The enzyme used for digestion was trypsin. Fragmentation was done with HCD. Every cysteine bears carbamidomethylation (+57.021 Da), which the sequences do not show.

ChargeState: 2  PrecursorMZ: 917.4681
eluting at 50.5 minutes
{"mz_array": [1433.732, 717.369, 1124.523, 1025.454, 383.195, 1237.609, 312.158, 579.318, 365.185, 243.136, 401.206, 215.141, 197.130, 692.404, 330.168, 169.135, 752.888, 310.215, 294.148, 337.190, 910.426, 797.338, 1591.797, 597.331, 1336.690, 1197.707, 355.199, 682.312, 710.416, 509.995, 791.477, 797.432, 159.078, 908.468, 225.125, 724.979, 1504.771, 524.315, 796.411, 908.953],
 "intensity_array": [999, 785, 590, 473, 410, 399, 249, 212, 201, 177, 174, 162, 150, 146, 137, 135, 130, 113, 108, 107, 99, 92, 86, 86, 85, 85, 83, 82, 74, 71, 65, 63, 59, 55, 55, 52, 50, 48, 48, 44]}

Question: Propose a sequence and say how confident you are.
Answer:
1) ELSAPVIVDIDSSETMK (high, 99%)

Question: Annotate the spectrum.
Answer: 159.078 SA internal, 169.135 PV-CO internal, 197.130 PV internal, 215.141 a2, 225.125 b2-H2O, 243.136 b2, 310.215 PVI internal, 312.158 b3-H2O, 330.168 b3, 355.199 SAPV internal, 383.195 b4-H2O, 401.206 b4, 524.315 PVIVD internal, 579.318 b6-H2O, 597.331 b6, 682.312 y6, 692.404 b7-H2O, 710.416 b7, 717.369 y13++, 752.888 y14++, 791.477 b8-H2O, 796.411 y15++, 797.338 y7, 908.468 prec-H2O++, 908.953 prec-NH3++, 910.426 y8, 1025.454 y9, 1124.523 y10, 1237.609 y11, 1336.690 y12, 1433.732 y13, 1504.771 y14, 1591.797 y15

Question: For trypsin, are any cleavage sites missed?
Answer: No, none.

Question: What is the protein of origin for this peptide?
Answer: Nuclear RNA export factor 2 (NXF2, Q9GZY0), residues 360 to 376; it is shared, with other genes numbering 1.